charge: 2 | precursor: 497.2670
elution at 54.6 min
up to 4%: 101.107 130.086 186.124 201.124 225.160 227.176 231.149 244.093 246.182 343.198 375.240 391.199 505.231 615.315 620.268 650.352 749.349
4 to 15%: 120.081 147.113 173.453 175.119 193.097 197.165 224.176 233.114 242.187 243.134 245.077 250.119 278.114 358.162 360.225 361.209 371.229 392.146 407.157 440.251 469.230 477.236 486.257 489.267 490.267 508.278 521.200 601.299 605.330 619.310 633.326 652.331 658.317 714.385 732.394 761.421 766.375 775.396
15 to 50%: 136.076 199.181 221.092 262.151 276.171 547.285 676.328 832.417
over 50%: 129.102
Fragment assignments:
233.11 y2
361.21 y3
508.28 y4
242.19 b2
371.23 b3
486.26 b4
633.33 b5
761.42 b6
343.20 y3-H2O
490.27 y4-H2O
224.18 b2-H2O
225.16 b2-NH3
469.23 b4-NH3
615.32 b5-H2O
101.11 a1
605.33 a5
120.08 immonium F
Potential peptides:
* KLEDFKVD, 0.99
PTMs: none | Molecular formula: C45H72N10O15 | Mass error: +1.6 ppm | Explained intensity: 16% | Backbone bonds with an ion: 5 of 7 | Species: Fusobacterium nucleatum | Measured neutral mass: 992.519 Da | Residues the ladder does not order: K1-L2, V7-D8
Looks chimeric with: YGVEGLDSR (2+, m/z 498.24): y1 175.12, b2 221.09, y2 262.15, y5 547.29, b6 619.31, y6 676.33, y7 775.40, y8 832.42

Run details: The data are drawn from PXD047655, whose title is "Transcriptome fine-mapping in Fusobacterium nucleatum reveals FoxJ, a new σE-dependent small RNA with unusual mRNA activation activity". The sample derives from Fusobacterium nucleatum subsp. nucleatum ATCC 23726. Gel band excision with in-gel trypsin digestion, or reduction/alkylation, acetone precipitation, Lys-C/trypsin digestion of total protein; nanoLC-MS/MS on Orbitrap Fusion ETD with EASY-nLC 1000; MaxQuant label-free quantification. Digestion of the proteins employed trypsin. Peptides were fragmented with HCD and the spectra were recorded on Orbitrap Fusion.